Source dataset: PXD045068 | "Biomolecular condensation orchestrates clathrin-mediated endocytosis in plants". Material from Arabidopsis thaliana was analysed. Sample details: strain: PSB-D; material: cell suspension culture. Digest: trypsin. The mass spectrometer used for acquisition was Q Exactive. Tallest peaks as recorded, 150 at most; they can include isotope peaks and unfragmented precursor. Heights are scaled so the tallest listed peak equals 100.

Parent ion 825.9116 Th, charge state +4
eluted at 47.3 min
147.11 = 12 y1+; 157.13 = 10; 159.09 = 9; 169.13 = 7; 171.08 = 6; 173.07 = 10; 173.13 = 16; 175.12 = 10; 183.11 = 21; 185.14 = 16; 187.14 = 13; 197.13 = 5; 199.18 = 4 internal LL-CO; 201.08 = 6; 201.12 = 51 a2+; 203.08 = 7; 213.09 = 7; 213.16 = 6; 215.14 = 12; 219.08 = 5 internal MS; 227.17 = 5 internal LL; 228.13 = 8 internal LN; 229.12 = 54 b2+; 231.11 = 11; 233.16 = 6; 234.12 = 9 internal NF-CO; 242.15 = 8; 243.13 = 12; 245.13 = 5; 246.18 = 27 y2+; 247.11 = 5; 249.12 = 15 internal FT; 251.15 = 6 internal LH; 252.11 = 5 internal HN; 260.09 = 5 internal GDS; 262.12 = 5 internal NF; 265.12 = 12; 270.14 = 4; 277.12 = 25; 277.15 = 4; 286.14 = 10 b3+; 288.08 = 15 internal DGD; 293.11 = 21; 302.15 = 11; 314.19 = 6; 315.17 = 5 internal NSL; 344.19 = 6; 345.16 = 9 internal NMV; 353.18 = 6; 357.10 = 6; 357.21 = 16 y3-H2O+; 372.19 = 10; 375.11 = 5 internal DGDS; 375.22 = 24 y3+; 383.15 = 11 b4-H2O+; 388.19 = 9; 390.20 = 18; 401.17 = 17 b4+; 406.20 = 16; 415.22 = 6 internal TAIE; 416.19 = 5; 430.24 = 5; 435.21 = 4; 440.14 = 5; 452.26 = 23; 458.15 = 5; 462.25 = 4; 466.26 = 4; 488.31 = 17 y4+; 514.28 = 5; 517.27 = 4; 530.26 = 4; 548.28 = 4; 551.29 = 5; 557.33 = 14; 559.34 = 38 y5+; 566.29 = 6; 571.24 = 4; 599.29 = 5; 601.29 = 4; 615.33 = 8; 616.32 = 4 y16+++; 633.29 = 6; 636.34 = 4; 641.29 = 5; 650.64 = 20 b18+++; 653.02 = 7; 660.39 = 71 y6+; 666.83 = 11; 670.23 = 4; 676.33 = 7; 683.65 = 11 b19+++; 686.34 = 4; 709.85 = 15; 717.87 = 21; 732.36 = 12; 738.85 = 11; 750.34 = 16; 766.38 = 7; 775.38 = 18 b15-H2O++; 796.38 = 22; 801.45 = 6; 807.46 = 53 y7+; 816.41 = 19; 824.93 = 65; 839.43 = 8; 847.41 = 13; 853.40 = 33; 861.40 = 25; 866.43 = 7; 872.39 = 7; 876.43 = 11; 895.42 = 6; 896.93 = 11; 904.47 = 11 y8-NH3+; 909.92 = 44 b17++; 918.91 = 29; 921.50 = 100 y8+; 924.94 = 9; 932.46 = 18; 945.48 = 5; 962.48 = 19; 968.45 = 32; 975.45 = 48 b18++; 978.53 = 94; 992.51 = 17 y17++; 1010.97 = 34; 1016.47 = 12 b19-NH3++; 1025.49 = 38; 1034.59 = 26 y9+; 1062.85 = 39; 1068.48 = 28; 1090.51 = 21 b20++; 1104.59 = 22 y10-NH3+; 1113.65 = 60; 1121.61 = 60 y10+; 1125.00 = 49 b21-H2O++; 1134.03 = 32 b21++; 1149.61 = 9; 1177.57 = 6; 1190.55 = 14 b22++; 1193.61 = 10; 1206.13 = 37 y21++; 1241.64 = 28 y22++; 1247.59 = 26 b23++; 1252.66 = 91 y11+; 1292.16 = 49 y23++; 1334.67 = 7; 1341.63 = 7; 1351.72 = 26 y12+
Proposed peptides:
  IDGDSTETANSLLHIHNMVMSLNFTAIEVK | very high
Precursor error: +0.2 ppm | Explained intensity: 50% | Observed mass: 3299.617 Da